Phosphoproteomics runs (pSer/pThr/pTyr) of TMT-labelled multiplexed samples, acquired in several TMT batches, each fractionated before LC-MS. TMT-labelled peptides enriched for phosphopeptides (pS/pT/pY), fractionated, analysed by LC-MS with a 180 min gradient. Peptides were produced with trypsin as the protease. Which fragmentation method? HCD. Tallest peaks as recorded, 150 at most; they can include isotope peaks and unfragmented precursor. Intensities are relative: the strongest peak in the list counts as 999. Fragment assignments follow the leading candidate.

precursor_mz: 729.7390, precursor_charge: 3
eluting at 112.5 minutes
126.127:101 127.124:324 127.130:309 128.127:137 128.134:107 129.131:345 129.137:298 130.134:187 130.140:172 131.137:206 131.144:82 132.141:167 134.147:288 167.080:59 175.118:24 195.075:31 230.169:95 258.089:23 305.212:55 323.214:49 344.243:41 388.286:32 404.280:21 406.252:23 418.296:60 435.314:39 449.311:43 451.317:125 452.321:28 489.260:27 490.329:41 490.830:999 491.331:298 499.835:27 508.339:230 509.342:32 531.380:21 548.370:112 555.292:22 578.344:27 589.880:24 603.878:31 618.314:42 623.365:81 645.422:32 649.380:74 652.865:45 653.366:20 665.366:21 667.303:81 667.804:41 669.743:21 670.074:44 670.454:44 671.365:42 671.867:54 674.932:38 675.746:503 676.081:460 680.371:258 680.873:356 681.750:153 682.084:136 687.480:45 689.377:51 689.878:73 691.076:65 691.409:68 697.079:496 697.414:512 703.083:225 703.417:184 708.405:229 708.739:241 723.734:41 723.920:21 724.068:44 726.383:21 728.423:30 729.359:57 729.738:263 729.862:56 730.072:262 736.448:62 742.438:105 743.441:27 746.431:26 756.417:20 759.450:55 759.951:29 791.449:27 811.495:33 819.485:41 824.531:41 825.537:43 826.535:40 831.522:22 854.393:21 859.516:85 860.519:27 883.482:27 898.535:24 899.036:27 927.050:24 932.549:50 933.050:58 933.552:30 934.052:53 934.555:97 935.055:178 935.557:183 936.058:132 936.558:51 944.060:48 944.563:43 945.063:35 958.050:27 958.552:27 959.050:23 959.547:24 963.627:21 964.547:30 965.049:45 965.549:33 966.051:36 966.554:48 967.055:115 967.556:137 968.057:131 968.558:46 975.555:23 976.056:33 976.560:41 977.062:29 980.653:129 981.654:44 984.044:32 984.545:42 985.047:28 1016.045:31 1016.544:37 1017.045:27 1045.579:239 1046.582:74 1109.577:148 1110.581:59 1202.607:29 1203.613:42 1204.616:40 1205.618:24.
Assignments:
* 451.317 = y(1) +K[+304.2071]
* 508.339 = y(2) +G
* 623.365 = y(3) +D
* 736.448 = y(4) +I
* 883.482 = y(5) +M[+15.9949]
* 1109.577 = y(7) +PE
* 555.292 = y(7)^2
* 418.296 = b(1) +[+304.2071]-I
* 531.380 = b(2) +L
* 687.480 = b(3) +R
* 344.243 = b(3)^2
* 449.311 = b(5)^2 +PL
* 652.865 = b(8)^2 +T[+79.9663]PE
* 726.383 = b(9)^2 +M[+15.9949]
* 490.329 = y(2)-H2O
* 819.485 = y(5)-CH4SO
* 1045.579 = y(7)-CH4SO
* 670.454 = b(3)-NH3
* 980.653 = b(6)-H3PO4
* 490.830 = b(6)-H3PO4^2
* 603.878 = b(8)-H3PO4^2
* 791.449 = b(11)-H3PO4^2
* 697.079 = prec-H3PO4^3
* 708.405 = prec-CH4SO^3
* 723.734 = prec-H2O^3
* 729.738 = prec^3
* 305.212 = cleaved tag
* 126.127 = reporter ion
* 127.124 = reporter ion
* 127.130 = reporter ion
* 128.127 = reporter ion
* 128.134 = reporter ion
* 129.131 = reporter ion
* 129.137 = reporter ion
* 130.134 = reporter ion
* 130.140 = reporter ion
* 131.137 = reporter ion
* 131.144 = reporter ion
* 132.141 = reporter ion
* 134.147 = reporter ion
* 452.321 = y(1)+i
* 491.331 = b(6)-H3PO4^2+i
* 509.342 = y(2)+i
* 653.366 = b(8)^2+i
* 697.414 = prec-H3PO4^3+i
* 708.739 = prec-CH4SO^3+i
* 724.068 = prec-H2O^3+i
* 730.072 = prec^3+i
* 981.654 = b(6)-H3PO4+i
* 1046.582 = y(7)-CH4SO+i
* 1110.581 = y(7)+i
Assignment: [+304.2071]-ILRPLT[+79.9663]PEM[+15.9949]IDGK[+304.2071]
Confidence: 99%
Modified residues: a TMTpro tag on the N-terminus, phosphorylation on T6, oxidation on M9 and a TMTpro tag on K13
Explained intensity: 55%
Bonds covered: 10 of 12
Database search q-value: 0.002
Measured neutral mass: 2186.195 Da